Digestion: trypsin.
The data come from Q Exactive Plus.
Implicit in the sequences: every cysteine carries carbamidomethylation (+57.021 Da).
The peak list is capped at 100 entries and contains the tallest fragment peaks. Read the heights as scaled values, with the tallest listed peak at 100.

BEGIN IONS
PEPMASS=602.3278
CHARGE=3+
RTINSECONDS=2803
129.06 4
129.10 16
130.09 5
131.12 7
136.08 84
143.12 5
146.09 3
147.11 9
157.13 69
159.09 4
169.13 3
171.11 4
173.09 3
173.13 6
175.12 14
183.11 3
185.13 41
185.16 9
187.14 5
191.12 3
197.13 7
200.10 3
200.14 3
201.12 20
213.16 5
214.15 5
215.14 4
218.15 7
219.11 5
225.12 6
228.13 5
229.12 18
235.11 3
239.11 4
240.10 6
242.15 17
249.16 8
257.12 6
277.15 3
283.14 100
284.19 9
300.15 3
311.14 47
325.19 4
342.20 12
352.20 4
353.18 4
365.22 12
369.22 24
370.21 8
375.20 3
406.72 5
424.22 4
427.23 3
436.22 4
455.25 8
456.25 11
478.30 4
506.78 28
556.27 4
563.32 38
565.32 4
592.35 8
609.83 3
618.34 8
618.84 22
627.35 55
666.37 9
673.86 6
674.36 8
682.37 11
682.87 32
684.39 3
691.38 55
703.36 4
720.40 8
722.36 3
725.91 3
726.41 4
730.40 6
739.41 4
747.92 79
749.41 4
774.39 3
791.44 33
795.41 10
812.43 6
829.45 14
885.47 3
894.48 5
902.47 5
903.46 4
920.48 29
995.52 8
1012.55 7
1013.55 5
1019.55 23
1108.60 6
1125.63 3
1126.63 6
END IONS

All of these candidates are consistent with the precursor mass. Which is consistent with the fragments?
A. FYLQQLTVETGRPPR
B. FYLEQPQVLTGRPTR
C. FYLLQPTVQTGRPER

FYLQQLTVETGRPPR (A). Matched b and y ions stand at 16 for A, 6 for B and 6 for C.

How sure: confident, 99%
Labelled peaks: 136.08 [Imm-Y] | 173.13 [TV-CO internal] | 175.12 [y_1] | 183.11 [TV-H2O internal] | 187.14 [LT-CO internal] | 197.13 [LT-H2O internal] | 201.12 [TV internal] | 214.15 [LQ-CO internal] | 215.14 [LT internal] | 229.12 [VE internal] | 242.15 [LQ internal] | 249.16 [YL-CO internal] | 257.12 [QQ internal] | 277.15 [YL internal] | 283.14 [a_2] | 311.14 [b_2] | 342.20 [y_6 2+] | 352.20 [y_3-NH3] | 369.22 [y_3] | 370.21 [LQQ internal] | 406.72 [y_7 2+] | 424.22 [b_3] | 456.25 [y_8 2+] | 506.78 [y_9 2+] | 563.32 [y_10 2+] | 565.32 [y_5-NH3] | 618.34 [y_11-H2O 2+] | 618.84 [y_11-NH3 2+] | 627.35 [y_11 2+] | 666.37 [y_6-NH3] | 682.37 [y_12-H2O 2+] | 682.87 [y_12-NH3 2+] | 691.38 [y_12 2+] | 739.41 [y_13-NH3 2+] | 747.92 [y_13 2+] | 795.41 [y_7-NH3] | 812.43 [y_7] | 829.45 [y_14 2+] | 995.52 [y_9-NH3] | 1012.55 [y_9] | 1108.60 [y_10-NH3] | 1125.63 [y_10]